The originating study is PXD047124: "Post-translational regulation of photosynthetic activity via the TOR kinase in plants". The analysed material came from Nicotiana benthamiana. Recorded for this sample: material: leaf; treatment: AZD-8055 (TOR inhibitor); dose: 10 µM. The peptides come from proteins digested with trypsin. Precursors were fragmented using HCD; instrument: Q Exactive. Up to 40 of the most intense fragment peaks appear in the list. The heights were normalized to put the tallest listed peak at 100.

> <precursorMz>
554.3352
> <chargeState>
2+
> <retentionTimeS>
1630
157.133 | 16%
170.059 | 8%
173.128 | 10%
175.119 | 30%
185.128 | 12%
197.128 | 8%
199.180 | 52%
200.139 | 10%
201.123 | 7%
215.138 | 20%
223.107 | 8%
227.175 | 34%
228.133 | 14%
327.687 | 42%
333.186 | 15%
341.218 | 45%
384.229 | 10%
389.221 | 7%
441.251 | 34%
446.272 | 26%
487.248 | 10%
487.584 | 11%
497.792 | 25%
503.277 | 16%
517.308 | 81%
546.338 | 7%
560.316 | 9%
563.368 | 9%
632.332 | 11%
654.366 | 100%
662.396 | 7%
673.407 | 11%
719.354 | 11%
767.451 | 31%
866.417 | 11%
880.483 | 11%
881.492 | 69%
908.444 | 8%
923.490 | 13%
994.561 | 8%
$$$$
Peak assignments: y1 +R at 175.12; y3 +AS at 333.19; y4 +I at 446.27; y5 +A at 517.31; y6 +H at 654.37; y6^2+ at 327.69; y7 +L at 767.45; y7^2+ at 384.23; y8 +N at 881.49; y8^2+ at 441.25; y9^2+ +L at 497.79; b2 +LL at 227.18; b3 +N at 341.22; b6 +LHA at 662.40; a2 at 199.18; AI-CO internal at 157.13; AI internal at 185.13; LN-CO internal at 200.14; LN internal at 228.13
Peptide call: LLNLHAIASR
Probability correct: 98%
Matched intensity: 75% | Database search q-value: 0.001 | Neutral mass: 1106.656 Da | Order not shown by the fragments: A8-S9